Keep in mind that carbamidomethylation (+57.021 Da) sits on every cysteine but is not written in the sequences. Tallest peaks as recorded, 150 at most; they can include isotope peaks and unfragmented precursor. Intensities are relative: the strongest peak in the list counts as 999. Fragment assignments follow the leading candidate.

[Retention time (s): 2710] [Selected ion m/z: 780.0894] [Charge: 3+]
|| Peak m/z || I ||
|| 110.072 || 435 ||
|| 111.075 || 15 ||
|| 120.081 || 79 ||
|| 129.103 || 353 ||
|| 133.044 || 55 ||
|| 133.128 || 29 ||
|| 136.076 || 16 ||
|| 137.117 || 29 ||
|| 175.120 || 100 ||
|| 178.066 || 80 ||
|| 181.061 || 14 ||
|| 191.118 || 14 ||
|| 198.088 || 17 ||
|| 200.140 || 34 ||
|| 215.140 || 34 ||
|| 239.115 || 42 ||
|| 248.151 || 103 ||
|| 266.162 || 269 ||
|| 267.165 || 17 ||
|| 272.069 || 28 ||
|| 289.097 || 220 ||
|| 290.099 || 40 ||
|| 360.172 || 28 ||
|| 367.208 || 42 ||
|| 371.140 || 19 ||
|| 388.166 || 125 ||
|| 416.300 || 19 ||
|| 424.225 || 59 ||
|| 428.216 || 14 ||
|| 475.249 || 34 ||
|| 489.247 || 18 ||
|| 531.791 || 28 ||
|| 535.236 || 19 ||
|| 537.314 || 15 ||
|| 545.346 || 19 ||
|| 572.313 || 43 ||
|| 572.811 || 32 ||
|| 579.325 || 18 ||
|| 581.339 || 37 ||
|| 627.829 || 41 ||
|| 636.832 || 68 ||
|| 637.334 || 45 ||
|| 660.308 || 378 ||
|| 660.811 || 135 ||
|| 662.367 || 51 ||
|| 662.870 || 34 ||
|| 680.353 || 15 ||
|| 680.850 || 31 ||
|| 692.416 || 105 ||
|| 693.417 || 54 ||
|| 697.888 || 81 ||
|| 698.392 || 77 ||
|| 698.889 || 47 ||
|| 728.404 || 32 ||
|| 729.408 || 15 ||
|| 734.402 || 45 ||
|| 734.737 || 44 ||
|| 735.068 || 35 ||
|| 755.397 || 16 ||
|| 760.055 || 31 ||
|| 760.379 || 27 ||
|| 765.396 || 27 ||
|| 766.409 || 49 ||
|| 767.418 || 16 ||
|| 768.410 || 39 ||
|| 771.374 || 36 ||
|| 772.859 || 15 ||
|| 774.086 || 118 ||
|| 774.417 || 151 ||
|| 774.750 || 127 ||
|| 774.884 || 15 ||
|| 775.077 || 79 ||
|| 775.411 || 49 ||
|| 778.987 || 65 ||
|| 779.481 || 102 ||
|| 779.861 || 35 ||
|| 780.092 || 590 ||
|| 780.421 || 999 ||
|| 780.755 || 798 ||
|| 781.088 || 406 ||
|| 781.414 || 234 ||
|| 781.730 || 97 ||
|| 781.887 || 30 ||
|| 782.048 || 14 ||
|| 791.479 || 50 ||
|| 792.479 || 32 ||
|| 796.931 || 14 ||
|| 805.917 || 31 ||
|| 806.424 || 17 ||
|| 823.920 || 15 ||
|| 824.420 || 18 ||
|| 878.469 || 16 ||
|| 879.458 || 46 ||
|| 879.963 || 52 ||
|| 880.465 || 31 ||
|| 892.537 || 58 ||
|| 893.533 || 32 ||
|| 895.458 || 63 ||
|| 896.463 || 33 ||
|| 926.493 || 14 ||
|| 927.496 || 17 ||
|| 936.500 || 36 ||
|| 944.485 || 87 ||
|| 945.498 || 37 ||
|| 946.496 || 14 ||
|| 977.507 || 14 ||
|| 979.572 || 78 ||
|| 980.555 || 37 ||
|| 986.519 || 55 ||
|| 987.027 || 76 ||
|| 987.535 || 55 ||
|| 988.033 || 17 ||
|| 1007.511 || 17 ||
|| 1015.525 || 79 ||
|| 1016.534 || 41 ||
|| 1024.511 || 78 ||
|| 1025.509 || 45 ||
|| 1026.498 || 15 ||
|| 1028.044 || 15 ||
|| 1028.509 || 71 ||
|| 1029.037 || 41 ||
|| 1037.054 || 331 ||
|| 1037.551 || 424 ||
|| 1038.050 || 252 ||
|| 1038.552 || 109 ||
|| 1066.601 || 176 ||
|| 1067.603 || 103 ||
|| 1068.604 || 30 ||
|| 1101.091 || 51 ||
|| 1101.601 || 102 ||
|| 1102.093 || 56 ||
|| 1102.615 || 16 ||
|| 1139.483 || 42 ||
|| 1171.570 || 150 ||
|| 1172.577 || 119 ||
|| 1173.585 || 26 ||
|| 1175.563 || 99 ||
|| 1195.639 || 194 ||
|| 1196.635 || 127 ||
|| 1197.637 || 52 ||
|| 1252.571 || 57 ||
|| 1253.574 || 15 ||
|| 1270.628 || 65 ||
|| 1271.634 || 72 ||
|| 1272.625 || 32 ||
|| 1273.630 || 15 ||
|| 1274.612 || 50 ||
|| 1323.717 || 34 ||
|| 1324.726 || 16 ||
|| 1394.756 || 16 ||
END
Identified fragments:
  175.120 y1
  416.300 y3
  545.346 y4
  692.416 y5
  791.479 y6
  892.537 y7
  979.572 y8
  1066.601 y9
  1195.639 y10
  1323.717 y11
  662.367 y11^2+
  1394.756 y12
  697.888 y12^2+
  755.397 y13^2+
  805.917 y14^2+
  879.458 y15^2+
  986.519 y17^2+
  1037.054 y18^2+
  1101.091 y19^2+
  734.402 y19^3+
  266.162 b2
  367.208 b3
  581.339 b5
  728.404 b6
  944.485 b8
  1015.525 b9
  572.313 b10^2+
  636.832 b11^2+
  680.353 b12^2+
  823.920 b15^2+
  200.140 y3-NH3^2+
  796.931 y14-H2O^2+
  927.496 y16-NH3^2+
  977.507 y17-H2O^2+
  1028.044 y18-H2O^2+
  248.151 b2-H2O
  926.493 b8-H2O
  627.829 b11-H2O^2+
  765.396 b14-H2O^2+
  987.535 a9
  774.086 precursor-H2O^3+
  780.092 precursor^3+
  215.140 int. TI
  110.072 immonium H
  120.081 immonium F
  111.075 immonium H isotope
  267.165 b2 isotope
  572.811 b10^2+ isotope
  637.334 b11^2+ isotope
  662.870 y11^2+ isotope
  693.417 y5 isotope
  698.392 y12^2+ isotope
  698.889 y12^2+ 2nd isotope
  729.408 b6 isotope
  734.737 y19^3+ isotope
  735.068 y19^3+ 2nd isotope
  774.417 precursor-H2O^3+ isotope
  774.750 precursor-H2O^3+ 2nd isotope
  780.421 precursor^3+ isotope
  780.755 precursor^3+ 2nd isotope
  781.088 precursor^3+ 3rd isotope
  792.479 y6 isotope
  806.424 y14^2+ isotope
  824.420 b15^2+ isotope
  879.963 y15^2+ isotope
  880.465 y15^2+ 2nd isotope
  893.533 y7 isotope
  987.027 y17^2+ isotope
  1016.534 b9 isotope
  1037.551 y18^2+ isotope
  1038.050 y18^2+ 2nd isotope
  1038.552 y18^2+ 3rd isotope
  1067.603 y9 isotope
  1068.604 y9 2nd isotope
  1101.601 y19^2+ isotope
  1102.093 y19^2+ 2nd isotope
  1196.635 y10 isotope
  1197.637 y10 2nd isotope
  1324.726 y11 isotope
Top hit: HKTTIFTDAKESSTVFELKR [99%]
Modifications: none
Theoretical neutral mass: 2337.2329 Da
Source protein: Elongin-B (ELOB, Q15370)
Observed mass: 2337.246 Da

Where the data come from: The sample was sourced from Homo sapiens. Sample details: extract: whole proteome; method: triplex SILAC (light/medium/heavy), basic reversed-phase fractionation, Q Exactive; silac mix: light DMSO, medium lenalidomide 1 uM, heavy lenalidomide 10 uM; fraction: 13. Digestion protease: trypsin. Fragmentation used: HCD.